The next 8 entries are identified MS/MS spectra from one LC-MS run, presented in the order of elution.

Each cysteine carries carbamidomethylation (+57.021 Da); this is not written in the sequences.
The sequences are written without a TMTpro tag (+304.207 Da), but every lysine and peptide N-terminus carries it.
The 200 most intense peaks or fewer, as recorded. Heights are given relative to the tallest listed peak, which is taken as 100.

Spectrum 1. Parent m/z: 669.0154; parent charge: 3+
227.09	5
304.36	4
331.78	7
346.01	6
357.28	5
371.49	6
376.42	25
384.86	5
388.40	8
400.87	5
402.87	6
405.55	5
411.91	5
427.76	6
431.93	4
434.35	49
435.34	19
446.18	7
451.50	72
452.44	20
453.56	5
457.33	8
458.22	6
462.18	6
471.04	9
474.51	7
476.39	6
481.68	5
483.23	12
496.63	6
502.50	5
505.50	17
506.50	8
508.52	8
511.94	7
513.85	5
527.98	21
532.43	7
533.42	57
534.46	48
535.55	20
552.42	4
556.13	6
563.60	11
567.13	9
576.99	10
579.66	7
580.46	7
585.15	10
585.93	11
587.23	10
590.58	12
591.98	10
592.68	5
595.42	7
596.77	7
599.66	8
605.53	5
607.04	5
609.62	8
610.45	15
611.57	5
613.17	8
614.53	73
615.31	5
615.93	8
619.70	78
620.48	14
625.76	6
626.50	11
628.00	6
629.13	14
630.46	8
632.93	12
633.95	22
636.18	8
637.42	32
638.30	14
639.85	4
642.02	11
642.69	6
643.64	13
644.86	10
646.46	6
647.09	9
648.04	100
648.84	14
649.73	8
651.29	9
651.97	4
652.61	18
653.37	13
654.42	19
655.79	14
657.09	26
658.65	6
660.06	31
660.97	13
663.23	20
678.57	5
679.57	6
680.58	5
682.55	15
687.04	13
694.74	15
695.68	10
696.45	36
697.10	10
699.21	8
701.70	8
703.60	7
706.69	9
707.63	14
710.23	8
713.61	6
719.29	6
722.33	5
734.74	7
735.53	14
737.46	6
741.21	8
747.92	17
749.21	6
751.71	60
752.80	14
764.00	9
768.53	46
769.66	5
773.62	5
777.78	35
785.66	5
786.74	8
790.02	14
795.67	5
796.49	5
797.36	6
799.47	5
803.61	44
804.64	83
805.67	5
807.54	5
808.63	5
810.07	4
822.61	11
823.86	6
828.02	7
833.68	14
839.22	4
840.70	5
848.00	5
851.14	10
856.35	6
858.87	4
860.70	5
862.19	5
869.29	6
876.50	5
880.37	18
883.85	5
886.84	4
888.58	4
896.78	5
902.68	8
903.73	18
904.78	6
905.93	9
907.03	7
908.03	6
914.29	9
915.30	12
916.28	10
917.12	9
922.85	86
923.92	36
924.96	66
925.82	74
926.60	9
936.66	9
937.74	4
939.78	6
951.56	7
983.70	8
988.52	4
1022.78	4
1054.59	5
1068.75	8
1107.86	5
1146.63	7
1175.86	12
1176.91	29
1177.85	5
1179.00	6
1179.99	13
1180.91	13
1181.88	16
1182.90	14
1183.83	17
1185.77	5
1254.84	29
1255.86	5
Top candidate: FNSDSQAEAHYK
Probability correct: 0.99
Alternatives: -
Mods: only the fixed ones
Error: +2.3 ppm
Share of listed intensity explained: 20%
Bonds covered: 8 of 11
Precursor neutral mass: 2004.024 Da
Order taken from the database: N2-D4, S5-Q6
Fragment matches:
m/z 451.50: y1
m/z 527.98: b7^2+
m/z 614.53: y2
m/z 619.70: y8^2+
m/z 696.45: b10^2+
m/z 751.71: y3
m/z 752.80: y3 isotope
m/z 768.53: b4
m/z 769.66: b4 isotope
m/z 777.78: y11^2+
m/z 804.64: y4-18
m/z 822.61: y4
m/z 983.70: b6
m/z 1022.78: y6
m/z 1054.59: b7

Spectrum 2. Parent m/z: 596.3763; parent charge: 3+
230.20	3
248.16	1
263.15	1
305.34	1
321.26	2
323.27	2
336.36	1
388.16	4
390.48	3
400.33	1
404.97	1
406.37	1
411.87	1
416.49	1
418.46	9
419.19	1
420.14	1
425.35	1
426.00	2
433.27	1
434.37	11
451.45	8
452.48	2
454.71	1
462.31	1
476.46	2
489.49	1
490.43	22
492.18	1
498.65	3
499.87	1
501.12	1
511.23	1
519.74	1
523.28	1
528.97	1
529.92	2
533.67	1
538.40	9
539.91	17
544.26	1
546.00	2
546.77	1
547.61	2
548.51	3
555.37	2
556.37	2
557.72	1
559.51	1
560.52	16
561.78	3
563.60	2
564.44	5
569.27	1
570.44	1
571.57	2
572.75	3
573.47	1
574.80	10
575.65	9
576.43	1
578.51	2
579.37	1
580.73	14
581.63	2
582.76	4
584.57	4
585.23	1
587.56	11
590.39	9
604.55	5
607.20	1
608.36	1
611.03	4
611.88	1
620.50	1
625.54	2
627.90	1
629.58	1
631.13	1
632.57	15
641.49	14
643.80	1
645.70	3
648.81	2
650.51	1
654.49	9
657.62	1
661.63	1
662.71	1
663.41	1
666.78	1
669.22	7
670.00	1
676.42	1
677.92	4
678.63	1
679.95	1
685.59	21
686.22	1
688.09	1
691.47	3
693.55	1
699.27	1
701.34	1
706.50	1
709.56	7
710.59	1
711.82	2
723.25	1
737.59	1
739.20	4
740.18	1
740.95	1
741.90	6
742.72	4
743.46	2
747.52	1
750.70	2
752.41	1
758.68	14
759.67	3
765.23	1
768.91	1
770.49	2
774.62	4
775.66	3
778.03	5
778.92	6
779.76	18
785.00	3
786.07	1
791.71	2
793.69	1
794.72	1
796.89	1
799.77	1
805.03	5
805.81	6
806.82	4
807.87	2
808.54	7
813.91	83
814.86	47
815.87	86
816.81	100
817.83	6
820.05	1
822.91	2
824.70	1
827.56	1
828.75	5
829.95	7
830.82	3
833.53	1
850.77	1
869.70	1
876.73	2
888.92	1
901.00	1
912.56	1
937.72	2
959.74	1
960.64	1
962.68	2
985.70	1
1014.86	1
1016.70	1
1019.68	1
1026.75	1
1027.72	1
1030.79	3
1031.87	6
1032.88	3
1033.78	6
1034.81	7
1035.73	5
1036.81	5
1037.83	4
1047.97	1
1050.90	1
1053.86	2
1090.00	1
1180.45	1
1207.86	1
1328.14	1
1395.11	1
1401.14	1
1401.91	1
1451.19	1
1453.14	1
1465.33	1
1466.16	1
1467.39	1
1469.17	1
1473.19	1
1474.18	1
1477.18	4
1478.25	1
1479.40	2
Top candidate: IKEVEEK
Probability correct: 0.85
Alternatives: -
Mods: only the fixed ones
Error: +2.7 ppm
Share of listed intensity explained: 14%
Bonds covered: 6 of 6
Precursor neutral mass: 1786.107 Da
Order taken from the database: none
Fragment matches:
m/z 390.48: a1
m/z 418.46: b1
m/z 426.00: b2^2+
m/z 434.37: y1-17
m/z 451.45: y1
m/z 452.48: y1 isotope
m/z 490.43: b3^2+
m/z 539.91: b4^2+
m/z 604.55: b5^2+
m/z 669.22: b6^2+
m/z 685.59: y6^2+
m/z 691.47: y3-18
m/z 709.56: y3
m/z 710.59: y3 isotope
m/z 808.54: y4
m/z 937.72: y5

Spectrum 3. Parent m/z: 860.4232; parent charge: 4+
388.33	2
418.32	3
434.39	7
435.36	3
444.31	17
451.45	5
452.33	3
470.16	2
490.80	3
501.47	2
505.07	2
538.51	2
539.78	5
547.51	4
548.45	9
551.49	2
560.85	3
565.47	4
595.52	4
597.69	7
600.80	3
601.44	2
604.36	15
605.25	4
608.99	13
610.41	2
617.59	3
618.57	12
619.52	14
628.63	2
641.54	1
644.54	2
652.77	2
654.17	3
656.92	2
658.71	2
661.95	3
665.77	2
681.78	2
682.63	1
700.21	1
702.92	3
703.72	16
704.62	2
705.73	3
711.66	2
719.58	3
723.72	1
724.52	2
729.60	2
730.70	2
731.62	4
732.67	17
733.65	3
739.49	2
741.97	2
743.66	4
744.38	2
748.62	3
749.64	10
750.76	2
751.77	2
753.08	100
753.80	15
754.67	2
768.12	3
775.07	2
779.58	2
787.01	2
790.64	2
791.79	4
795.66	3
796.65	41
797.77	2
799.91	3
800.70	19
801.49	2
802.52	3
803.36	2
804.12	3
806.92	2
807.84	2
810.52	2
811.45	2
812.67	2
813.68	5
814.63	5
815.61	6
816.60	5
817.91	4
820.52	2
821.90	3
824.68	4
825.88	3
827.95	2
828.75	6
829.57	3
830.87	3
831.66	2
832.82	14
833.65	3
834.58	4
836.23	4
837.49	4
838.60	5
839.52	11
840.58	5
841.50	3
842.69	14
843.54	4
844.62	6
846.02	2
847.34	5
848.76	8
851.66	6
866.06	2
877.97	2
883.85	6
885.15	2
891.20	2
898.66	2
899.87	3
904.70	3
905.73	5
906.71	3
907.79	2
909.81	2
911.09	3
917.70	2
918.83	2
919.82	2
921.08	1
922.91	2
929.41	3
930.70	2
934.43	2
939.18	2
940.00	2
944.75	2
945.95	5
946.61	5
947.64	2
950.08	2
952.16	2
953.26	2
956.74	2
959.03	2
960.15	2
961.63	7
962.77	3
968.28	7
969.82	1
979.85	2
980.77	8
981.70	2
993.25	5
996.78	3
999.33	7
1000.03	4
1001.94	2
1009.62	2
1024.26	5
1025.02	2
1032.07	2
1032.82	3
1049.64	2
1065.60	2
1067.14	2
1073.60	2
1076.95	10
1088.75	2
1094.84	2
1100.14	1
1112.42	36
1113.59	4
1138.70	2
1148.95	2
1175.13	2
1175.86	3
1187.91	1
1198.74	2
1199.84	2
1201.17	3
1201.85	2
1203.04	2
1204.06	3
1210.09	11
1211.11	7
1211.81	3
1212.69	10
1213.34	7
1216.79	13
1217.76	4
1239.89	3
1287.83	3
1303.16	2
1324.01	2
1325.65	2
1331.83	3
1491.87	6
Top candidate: SAKPQDAVVPESSSCAPSANGWCPGDR
Probability correct: 0.99
Alternatives: -
Mods: only the fixed ones
Error: +1.4 ppm
Share of listed intensity explained: 26%
Bonds covered: 8 of 26
Precursor neutral mass: 3437.664 Da
Order taken from the database: S1-D6, A7-V8, P10-C15, P17-N20, G21-W22, P24-R27
Fragment matches:
m/z 444.31: y4
m/z 604.36: y5
m/z 605.25: y5 isotope
m/z 608.99: y11^2+
m/z 618.57: b6^2+
m/z 703.72: b8^2+
m/z 753.08: b9^2+
m/z 847.34: y7
m/z 1076.95: b15^2+
m/z 1112.42: b16^2+
m/z 1216.79: y11

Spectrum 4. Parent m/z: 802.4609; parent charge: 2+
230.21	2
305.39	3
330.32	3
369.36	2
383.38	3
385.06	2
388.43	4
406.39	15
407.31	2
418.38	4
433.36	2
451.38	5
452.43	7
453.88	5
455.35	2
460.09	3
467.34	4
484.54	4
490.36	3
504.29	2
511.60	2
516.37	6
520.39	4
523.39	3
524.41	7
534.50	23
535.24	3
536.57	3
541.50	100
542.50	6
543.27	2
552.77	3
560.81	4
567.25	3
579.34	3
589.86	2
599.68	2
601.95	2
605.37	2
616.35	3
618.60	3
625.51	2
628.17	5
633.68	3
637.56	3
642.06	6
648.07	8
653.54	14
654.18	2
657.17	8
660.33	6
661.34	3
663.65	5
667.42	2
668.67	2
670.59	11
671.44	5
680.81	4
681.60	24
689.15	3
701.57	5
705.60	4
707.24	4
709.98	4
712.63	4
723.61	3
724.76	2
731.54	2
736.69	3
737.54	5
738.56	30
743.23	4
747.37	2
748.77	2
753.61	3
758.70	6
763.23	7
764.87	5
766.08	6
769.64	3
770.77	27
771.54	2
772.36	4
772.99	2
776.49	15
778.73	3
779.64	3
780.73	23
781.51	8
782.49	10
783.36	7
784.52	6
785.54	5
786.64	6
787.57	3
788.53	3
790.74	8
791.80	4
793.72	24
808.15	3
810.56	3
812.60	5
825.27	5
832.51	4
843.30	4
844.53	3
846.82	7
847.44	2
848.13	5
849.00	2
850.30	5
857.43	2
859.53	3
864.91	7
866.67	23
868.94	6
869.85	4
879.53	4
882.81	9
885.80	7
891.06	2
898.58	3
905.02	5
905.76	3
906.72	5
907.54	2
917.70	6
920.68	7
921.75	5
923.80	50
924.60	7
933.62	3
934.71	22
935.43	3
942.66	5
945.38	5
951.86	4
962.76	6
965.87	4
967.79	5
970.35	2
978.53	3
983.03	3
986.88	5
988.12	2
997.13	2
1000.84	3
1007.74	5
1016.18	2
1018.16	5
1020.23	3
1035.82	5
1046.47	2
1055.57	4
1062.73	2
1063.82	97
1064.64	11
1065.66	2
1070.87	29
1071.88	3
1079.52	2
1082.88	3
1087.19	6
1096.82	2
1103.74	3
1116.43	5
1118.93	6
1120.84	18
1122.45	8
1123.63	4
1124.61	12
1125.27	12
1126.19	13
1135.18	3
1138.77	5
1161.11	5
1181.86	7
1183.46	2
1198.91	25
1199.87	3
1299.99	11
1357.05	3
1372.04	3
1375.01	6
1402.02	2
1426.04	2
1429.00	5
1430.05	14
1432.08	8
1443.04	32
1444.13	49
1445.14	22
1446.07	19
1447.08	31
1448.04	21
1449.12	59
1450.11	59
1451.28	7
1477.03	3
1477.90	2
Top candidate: TQFGPVEGPLVR
Probability correct: 0.99
Alternatives: -
Mods: only the fixed ones
Error: +1.1 ppm
Share of listed intensity explained: 36%
Bonds covered: 9 of 11
Precursor neutral mass: 1602.907 Da
Order taken from the database: P9-V11
Fragment matches:
m/z 406.39: b1
m/z 407.31: b1 isotope
m/z 484.54: y4
m/z 534.50: b2
m/z 541.50: y5
m/z 542.50: y5 isotope
m/z 653.54: a3
m/z 663.65: b3-18
m/z 670.59: y6
m/z 671.44: y6 isotope
m/z 681.60: b3
m/z 738.56: b4
m/z 769.64: y7
m/z 793.72: p-18^2+
m/z 866.67: y8
m/z 917.70: b6-17
m/z 923.80: y9
m/z 934.71: b6
m/z 1063.82: b7
m/z 1064.64: b7 isotope
m/z 1070.87: y10
m/z 1071.88: y10 isotope
m/z 1103.74: b8-17
m/z 1120.84: b8
m/z 1181.86: y11-17
m/z 1198.91: y11
m/z 1430.05: b11

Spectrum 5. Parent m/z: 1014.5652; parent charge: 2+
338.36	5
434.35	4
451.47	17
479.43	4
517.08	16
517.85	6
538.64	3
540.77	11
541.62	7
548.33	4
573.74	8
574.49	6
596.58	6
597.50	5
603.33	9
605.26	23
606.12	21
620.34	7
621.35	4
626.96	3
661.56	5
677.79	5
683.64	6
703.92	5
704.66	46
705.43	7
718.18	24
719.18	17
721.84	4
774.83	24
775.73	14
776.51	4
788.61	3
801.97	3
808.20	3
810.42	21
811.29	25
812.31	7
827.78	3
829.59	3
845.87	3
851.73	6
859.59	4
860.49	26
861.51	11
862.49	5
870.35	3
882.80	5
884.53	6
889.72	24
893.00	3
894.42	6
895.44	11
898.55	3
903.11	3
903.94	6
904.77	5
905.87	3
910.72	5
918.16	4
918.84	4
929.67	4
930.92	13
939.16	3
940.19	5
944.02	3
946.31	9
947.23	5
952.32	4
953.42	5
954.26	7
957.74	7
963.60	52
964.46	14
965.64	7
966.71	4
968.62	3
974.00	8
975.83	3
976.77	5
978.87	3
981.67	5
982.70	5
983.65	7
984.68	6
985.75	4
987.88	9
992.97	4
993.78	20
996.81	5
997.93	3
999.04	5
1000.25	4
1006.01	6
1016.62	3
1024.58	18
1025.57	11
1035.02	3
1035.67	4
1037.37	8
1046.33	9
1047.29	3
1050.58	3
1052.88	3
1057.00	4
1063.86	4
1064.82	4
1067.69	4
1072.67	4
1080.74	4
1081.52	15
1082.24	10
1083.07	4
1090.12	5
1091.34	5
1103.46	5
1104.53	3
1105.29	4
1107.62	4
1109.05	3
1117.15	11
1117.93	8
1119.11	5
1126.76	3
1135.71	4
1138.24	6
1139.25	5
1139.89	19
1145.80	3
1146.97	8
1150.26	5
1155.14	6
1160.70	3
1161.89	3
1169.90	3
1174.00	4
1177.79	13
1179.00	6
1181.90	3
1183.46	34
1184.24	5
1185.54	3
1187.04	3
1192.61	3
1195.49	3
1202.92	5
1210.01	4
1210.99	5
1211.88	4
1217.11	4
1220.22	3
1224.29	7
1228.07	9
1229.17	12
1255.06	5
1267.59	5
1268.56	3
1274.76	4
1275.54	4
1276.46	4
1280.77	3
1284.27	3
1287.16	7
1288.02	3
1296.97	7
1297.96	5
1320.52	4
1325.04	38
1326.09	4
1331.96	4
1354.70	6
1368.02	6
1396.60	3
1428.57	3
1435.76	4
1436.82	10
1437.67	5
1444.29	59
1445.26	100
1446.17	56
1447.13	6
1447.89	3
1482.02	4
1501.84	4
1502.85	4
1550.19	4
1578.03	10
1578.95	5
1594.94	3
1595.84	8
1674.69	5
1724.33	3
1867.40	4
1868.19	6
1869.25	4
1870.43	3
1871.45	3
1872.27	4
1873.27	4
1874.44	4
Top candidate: ELNLDSSNFPGVK
Probability correct: 0.90
Alternatives: -
Mods: only the fixed ones
Error: -1.3 ppm
Share of listed intensity explained: 15%
Bonds covered: 8 of 12
Precursor neutral mass: 2027.116 Da
Order taken from the database: E1-L2, S7-N8, P10-V12
Fragment matches:
m/z 451.47: y1
m/z 661.56: b3
m/z 704.66: y4
m/z 774.83: b4
m/z 775.73: b4 isotope
m/z 851.73: y5
m/z 889.72: b5
m/z 976.77: b6
m/z 1052.88: y7
m/z 1139.89: y8
m/z 1177.79: b8
m/z 1325.04: b9
m/z 1326.09: b9 isotope
m/z 1368.02: y10
m/z 1482.02: y11
m/z 1578.03: b12
m/z 1578.95: b12 isotope

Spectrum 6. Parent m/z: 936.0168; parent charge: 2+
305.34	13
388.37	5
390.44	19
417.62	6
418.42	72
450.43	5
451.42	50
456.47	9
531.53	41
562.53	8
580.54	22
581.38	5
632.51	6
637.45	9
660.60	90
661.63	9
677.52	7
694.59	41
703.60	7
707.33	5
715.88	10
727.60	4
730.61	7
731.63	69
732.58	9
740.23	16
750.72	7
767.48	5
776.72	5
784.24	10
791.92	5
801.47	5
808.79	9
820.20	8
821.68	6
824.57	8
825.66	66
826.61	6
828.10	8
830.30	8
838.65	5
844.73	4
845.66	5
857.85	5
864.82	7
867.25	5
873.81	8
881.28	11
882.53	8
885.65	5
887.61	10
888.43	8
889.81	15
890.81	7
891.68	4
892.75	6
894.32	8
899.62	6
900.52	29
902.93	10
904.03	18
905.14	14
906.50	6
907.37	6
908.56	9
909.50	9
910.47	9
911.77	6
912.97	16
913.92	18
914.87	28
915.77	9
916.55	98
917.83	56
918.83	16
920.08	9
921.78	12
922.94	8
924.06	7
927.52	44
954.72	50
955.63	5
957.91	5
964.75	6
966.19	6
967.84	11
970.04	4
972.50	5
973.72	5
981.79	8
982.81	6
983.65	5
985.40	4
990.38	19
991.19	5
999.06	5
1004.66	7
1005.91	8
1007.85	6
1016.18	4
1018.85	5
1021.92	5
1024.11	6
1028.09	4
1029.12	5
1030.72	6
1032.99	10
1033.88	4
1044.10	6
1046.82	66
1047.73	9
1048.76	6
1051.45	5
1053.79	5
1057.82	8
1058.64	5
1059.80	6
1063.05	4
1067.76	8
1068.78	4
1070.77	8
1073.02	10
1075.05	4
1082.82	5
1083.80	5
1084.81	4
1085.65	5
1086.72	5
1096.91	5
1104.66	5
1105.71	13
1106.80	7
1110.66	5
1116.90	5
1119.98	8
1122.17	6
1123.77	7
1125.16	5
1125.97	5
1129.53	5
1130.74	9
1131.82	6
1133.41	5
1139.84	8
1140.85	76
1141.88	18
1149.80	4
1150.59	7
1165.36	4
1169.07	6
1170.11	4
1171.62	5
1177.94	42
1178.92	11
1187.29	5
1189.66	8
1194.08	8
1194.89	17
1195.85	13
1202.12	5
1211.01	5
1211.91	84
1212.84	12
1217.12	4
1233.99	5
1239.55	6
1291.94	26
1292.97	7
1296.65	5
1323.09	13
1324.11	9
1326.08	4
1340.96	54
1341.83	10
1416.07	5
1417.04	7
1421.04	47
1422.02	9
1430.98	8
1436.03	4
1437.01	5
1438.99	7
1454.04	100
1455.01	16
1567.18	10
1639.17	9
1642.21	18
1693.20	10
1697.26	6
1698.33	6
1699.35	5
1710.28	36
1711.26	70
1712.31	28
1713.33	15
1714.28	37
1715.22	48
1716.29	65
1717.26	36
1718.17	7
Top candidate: ILEAWEMNEK
Probability correct: 0.99
Alternatives: -
Mods: only the fixed ones
Error: +1.9 ppm
Share of listed intensity explained: 44%
Bonds covered: 9 of 9
Precursor neutral mass: 1870.019 Da
Order taken from the database: none
Fragment matches:
m/z 390.44: a1
m/z 418.42: b1
m/z 451.42: y1
m/z 531.53: b2
m/z 580.54: y2
m/z 581.38: y2 isotope
m/z 660.60: b3
m/z 661.63: b3 isotope
m/z 694.59: y3
m/z 703.60: a4
m/z 731.63: b4
m/z 732.58: b4 isotope
m/z 825.66: y4
m/z 826.61: y4 isotope
m/z 917.83: b5
m/z 918.83: b5 isotope
m/z 954.72: y5
m/z 955.63: y5 isotope
m/z 1046.82: b6
m/z 1047.73: b6 isotope
m/z 1123.77: y6-17
m/z 1140.85: y6
m/z 1141.88: y6 isotope
m/z 1177.94: b7
m/z 1178.92: b7 isotope
m/z 1194.89: y7-17
m/z 1195.85: y7-17 isotope
m/z 1211.91: y7
m/z 1212.84: y7 isotope
m/z 1291.94: b8
m/z 1292.97: b8 isotope
m/z 1340.96: y8
m/z 1341.83: y8 isotope
m/z 1421.04: b9
m/z 1422.02: b9 isotope
m/z 1436.03: y9-18
m/z 1454.04: y9
m/z 1455.01: y9 isotope

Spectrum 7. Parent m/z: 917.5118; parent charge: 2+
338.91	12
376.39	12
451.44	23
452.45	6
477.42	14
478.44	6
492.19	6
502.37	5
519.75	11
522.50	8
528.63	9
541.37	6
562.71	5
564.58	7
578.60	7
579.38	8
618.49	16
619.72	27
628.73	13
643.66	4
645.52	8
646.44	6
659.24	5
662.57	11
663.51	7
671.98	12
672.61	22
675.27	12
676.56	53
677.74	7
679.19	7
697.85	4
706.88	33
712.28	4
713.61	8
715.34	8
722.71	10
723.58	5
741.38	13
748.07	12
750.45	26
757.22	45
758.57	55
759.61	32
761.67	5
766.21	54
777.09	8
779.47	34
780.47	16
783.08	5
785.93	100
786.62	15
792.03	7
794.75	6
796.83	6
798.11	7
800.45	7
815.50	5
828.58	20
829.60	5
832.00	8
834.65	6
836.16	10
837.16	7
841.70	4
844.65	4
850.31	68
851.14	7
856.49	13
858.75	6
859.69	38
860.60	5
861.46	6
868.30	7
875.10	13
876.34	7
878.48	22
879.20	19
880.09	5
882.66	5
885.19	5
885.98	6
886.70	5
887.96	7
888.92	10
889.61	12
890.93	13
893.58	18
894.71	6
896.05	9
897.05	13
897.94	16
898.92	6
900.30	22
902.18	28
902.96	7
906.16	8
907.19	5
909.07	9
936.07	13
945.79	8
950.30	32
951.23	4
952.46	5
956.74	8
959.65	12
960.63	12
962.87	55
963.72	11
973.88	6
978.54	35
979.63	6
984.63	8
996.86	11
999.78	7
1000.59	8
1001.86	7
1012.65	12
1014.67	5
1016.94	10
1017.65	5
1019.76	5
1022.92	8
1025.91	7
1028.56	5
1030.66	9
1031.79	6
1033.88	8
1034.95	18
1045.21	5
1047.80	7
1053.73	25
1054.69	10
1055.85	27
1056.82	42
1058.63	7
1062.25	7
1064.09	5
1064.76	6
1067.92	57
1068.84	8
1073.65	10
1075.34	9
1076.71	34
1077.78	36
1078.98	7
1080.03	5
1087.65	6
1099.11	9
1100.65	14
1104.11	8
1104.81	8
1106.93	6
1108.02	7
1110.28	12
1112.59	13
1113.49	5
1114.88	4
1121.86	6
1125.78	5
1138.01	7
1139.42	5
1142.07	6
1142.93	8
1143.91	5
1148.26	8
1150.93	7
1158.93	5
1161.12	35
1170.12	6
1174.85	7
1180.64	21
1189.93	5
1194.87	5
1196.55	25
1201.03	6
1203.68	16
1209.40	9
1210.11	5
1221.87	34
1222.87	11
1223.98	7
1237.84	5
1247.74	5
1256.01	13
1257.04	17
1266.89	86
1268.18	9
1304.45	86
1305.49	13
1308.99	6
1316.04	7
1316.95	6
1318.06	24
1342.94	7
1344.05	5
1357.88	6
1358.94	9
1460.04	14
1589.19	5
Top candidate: ATPALPTVSISSSAEV
Probability correct: 0.90
Alternatives: -
Mods: only the fixed ones
Error: +1.9 ppm
Share of listed intensity explained: 12%
Bonds covered: 8 of 15
Precursor neutral mass: 1833.009 Da
Order taken from the database: P3-A4, P6-T7, S9-I10, S12-V16
Fragment matches:
m/z 376.39: b1
m/z 477.42: b2
m/z 478.44: b2 isotope
m/z 492.19: y5
m/z 579.38: y6
m/z 645.52: b4
m/z 758.57: b5
m/z 759.61: b5 isotope
m/z 779.47: y8
m/z 780.47: y8 isotope
m/z 878.48: y9
m/z 956.74: b7
m/z 1055.85: b8
m/z 1058.63: y11-18
m/z 1076.71: y11
m/z 1237.84: b10-18
m/z 1256.01: b10
m/z 1342.94: b11
m/z 1344.05: b11 isotope
m/z 1357.88: y14

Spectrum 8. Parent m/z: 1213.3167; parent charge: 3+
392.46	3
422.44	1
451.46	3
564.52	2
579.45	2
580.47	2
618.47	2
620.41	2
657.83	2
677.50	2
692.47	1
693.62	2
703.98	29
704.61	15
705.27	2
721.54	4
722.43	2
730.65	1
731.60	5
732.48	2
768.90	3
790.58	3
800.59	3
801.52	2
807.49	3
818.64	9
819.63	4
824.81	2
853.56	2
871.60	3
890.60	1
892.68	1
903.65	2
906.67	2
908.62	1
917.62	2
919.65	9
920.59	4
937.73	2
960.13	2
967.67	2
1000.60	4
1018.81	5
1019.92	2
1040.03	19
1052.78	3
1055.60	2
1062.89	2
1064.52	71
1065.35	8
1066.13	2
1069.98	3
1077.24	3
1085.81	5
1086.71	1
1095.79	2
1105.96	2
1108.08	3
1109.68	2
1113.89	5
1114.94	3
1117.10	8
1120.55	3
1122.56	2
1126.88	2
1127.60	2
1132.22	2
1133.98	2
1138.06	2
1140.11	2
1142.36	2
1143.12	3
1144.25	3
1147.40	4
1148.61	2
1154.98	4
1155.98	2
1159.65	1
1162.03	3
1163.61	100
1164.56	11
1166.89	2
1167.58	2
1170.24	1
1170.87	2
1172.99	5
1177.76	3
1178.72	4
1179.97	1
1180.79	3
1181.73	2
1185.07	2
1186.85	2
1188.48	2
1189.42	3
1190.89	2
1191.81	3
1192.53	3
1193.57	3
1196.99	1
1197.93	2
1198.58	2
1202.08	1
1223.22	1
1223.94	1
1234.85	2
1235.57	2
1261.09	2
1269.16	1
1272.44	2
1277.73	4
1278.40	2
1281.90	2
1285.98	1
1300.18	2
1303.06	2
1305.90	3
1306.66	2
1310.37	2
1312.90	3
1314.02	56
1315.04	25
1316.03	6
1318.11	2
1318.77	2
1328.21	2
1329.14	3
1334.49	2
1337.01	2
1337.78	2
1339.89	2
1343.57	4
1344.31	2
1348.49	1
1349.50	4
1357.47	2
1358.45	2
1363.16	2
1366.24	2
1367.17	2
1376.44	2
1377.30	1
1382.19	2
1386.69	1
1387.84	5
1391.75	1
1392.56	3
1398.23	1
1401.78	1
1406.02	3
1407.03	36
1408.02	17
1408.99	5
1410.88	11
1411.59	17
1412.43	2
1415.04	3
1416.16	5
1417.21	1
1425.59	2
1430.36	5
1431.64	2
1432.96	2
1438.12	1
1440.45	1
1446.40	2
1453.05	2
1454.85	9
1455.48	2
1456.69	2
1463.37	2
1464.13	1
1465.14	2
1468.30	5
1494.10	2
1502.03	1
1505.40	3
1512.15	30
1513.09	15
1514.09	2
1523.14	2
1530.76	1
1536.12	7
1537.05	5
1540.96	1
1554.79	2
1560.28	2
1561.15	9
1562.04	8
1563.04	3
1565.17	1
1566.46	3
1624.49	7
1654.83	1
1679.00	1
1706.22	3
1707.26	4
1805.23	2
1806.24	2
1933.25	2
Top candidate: SPEISPGLEVPTPPVQGLEPPVLECMEK
Probability correct: 0.99
Alternatives: -
Mods: only the fixed ones
Error: +0.1 ppm
Share of listed intensity explained: 35%
Bonds covered: 12 of 27
Precursor neutral mass: 3636.928 Da
Order taken from the database: P2-I4, P6-L8, E9-V10, P11-T12, P13-L18, P20-V22, C25-E27
Fragment matches:
m/z 392.46: b1
m/z 451.46: y1
m/z 731.60: b4
m/z 732.48: b4 isotope
m/z 818.64: b5
m/z 819.63: b5 isotope
m/z 871.60: y4
m/z 1000.60: y5
m/z 1064.52: y16^2+
m/z 1085.81: b8
m/z 1086.71: b8 isotope
m/z 1095.79: y6-18
m/z 1113.89: y6
m/z 1117.10: b19^2+
m/z 1314.02: b10
m/z 1315.04: b10 isotope
m/z 1407.03: y9
m/z 1408.02: y9 isotope
m/z 1410.88: b11 or y23^2+
m/z 1494.10: b12-18
m/z 1512.15: b12
m/z 1513.09: b12 isotope
m/z 1536.12: y10
m/z 1537.05: y10 isotope

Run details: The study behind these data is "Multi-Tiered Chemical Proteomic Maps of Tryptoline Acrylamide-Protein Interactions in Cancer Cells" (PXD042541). Biological source: Homo sapiens. The study maps protein targets of stereochemically defined, alkyne-tagged tryptoline acrylamide electrophiles (stereoprobes) in human cancer cells. It combines protein-directed and cysteine-directed activity-based protein profiling of compound-treated cells. Each run appears to combine several compound treatments in one multiplexed sample. Experimental condition: strain: Ramos; material: cells. Digest: trypsin. Fragmented using CID. Low-resolution MS/MS; allow 0.5 m/z on fragment masses.